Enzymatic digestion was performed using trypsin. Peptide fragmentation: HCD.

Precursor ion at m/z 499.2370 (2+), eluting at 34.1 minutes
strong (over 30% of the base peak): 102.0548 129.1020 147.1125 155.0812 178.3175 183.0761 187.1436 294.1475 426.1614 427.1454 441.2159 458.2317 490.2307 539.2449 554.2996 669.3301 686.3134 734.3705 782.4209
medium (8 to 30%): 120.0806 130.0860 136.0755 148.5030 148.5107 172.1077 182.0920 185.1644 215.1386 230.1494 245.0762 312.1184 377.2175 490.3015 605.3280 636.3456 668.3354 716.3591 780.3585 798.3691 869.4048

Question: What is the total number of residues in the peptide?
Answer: 8 amino acid residues.

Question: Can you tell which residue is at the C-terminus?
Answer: Lysine [K].

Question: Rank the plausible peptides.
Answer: QAEDLFM[Oxidation]K (99%)

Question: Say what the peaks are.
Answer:
102.0548: immonium E
120.0806: immonium F
129.1020: y1-H2O+
130.0860: y1-NH3+
147.1125: y1+
172.1077: a2+
182.0920: b2-H2O+
183.0761: b2-NH3+
230.1494: y2-CH4SO+
245.0762: int ED
294.1475: y2+
312.1184: b3-NH3+
377.2175: y3-CH4SO+
426.1614: b4-H2O+
427.1454: b4-NH3+
441.2159: y3+
490.2307: precursor-H2O++
490.3015: y4-CH4SO+
539.2449: b5-H2O+
554.2996: y4+
605.3280: y5-CH4SO+
669.3301: y5+
686.3134: b6-H2O+
734.3705: y6-CH4SO+
780.3585: y6-H2O+
798.3691: y6+
869.4048: y7+

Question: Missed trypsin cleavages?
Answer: No site was missed.

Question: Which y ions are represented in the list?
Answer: y1, y2, y3, y4, y5, y6 and y7.

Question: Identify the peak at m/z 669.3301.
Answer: Ion: y5+. m/z: 669.3301. Corresponds to the last 5 residues (DLFMK), charge 1+.